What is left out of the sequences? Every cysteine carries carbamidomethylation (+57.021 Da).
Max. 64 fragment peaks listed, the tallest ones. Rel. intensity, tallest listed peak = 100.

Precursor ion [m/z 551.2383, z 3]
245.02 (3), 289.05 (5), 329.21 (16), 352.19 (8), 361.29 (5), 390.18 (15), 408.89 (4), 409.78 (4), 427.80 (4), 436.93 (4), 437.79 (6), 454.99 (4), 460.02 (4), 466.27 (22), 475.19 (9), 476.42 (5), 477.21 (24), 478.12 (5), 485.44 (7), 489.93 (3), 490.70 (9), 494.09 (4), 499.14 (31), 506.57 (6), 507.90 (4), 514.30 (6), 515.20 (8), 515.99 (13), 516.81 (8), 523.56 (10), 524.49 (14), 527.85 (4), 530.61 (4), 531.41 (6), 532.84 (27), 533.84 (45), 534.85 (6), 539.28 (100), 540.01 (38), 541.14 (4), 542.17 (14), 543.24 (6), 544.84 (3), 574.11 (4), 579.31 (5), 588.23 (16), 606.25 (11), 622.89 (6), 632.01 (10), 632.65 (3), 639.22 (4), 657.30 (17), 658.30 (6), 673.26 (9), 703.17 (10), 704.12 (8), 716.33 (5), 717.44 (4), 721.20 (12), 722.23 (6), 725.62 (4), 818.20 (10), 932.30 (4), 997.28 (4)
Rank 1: TTQENEDLDESTNR (firm)
Mods: none | Precursor mass error: -2.3 ppm | Matched intensity: 42% | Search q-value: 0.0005 | Measured neutral mass: 1650.693 Da | Residues the ladder does not order: T1-N5, N13-R14
Fragment annotation:
m/z 289.05: y2
m/z 352.19: b6(2+) or y6-H2O(2+)
m/z 390.18: y3
m/z 466.27: b8(2+) or y8-H2O(2+)
m/z 475.19: y8(2+)
m/z 477.21: y4
m/z 478.12: y4 isotope
m/z 523.56: b9(2+)
m/z 539.28: y9(2+)
m/z 574.11: b5
m/z 588.23: b10(2+) or y5-H2O
m/z 606.25: y5
m/z 632.01: b11(2+)
m/z 673.26: b12-H2O(2+)
m/z 703.17: b6
m/z 721.20: y6
m/z 722.23: y6 isotope
m/z 818.20: b7
m/z 932.30: y8-NH3

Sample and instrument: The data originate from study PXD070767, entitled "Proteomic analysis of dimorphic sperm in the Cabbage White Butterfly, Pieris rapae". Material from Pieris rapae rapae was analysed. Sample details: health: wild-caught adult male. Protein cleavage by trypsin. For these measurements the instrument was Orbitrap Fusion Lumos and fragmentation was done by CID. Fragment masses are of low resolution, good to about 0.5 m/z.